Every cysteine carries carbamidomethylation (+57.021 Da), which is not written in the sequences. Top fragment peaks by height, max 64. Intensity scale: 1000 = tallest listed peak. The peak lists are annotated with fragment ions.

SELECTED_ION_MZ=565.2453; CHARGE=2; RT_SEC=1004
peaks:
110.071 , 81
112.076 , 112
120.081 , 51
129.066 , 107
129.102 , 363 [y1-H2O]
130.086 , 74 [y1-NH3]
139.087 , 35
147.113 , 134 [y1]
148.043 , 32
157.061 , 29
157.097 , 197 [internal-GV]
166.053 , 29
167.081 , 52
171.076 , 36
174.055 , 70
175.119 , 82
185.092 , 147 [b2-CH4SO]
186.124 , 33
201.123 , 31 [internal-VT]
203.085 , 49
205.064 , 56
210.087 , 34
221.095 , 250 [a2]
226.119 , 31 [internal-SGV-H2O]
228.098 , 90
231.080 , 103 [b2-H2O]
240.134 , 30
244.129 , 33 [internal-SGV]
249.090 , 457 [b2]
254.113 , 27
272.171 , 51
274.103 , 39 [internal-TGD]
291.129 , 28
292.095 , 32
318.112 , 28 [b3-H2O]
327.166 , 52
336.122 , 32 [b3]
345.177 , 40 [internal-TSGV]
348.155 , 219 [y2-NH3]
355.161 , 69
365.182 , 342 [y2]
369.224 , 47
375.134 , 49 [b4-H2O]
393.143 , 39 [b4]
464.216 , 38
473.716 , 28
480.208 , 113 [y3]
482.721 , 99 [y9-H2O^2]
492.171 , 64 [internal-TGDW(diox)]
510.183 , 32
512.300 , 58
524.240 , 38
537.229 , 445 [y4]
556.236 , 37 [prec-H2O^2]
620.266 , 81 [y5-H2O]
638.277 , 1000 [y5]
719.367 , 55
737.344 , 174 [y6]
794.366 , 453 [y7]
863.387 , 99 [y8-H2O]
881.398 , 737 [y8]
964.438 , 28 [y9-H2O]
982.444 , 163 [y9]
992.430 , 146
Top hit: M(ox)TSGVTGDW(diox)K [90%]
Molecular formula: C46H72N12O19S
Precursor error: +0.3 ppm
Share of listed intensity explained: 78%
Organism: Homo sapiens
Precursor neutral mass: 1128.476 Da

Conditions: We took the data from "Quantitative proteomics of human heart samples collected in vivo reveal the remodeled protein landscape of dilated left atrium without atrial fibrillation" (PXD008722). Biological source: Homo sapiens. Experimental condition: material: right atrium biopsy; clinical group: mitral valve regurgitation; fraction: 7. The protease here was trypsin. Spectra from Q Exactive, fragmentation method HCD.